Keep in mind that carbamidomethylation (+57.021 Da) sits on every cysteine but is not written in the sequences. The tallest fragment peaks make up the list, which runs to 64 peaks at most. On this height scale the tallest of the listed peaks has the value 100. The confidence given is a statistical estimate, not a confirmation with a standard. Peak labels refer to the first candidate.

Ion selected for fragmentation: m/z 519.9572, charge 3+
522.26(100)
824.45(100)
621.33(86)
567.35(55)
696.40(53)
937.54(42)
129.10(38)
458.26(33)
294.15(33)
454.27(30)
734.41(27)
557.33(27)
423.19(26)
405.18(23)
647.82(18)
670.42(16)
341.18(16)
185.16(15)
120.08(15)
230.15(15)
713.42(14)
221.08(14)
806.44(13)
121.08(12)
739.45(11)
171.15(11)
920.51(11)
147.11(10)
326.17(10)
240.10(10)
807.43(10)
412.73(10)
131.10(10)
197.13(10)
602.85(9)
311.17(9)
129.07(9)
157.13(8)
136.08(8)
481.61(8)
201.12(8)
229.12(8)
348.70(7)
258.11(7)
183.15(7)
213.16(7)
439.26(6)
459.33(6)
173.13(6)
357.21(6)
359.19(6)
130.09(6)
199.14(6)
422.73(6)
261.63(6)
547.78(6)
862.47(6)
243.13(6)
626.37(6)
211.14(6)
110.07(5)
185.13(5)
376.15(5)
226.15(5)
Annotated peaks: y1 +K at 147.11; y2 +M[+15.9949] at 294.15; y3 +E at 423.19; y4 +V at 522.26; y4²⁺ at 261.63; y5 +V at 621.33; y5²⁺ at 311.17; y6 +L at 734.41; y7 +Q at 862.47; b2 +KP at 226.15; b3 +D at 341.18; b4 +I at 454.27; b5 +L at 567.35; b6 +E at 696.40; b6²⁺ at 348.70; b7 +Q at 824.45; b7²⁺ at 412.73; b8 +L at 937.54; y1-H2O at 129.10; y1-NH3 at 130.09; y2-CH4SO at 230.15; y3-CH4SO at 359.19; y3-H2O at 405.18; y4-CH4SO at 458.26; y5-CH4SO at 557.33; y6-CH4SO at 670.42; y7-H2O²⁺ at 422.73; b7-H2O at 806.44; b7-NH3 at 807.43; b8-NH3 at 920.51; internal VV-CO at 171.15; internal LV-CO at 185.16; internal VV at 199.14; internal DI-CO at 201.12; internal LV at 213.16; internal DI at 229.12; internal EQ-H2O at 240.10; internal LE at 243.13; internal EQ at 258.11; internal PDI at 326.17; internal VEM[+15.9949] at 376.15; internal PDIL at 439.26
Suggested sequence: KPDILEQLVVEM[+15.9949]K, probability 99%
Modified residues: oxidation on M12
Chemical formula: C69H120N16O22S
Mass error: +0.9 ppm
Protein match: N-terminal acetyltransferase A complex auxiliary subunit NAA15 (NAA15, Q8VZM1)
Position in protein: 346-358
Order not fixed by the main ion series: K1-P2

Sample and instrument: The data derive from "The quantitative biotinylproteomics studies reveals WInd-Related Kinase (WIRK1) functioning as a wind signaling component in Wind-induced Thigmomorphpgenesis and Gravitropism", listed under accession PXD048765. Origin (species): Arabidopsis thaliana. Recorded for this sample: material: aerial parts; treatment: wind 4 m/s for 5 min; genotype: MKK1-TurboID transgenic. The instrument used was Orbitrap Fusion Lumos.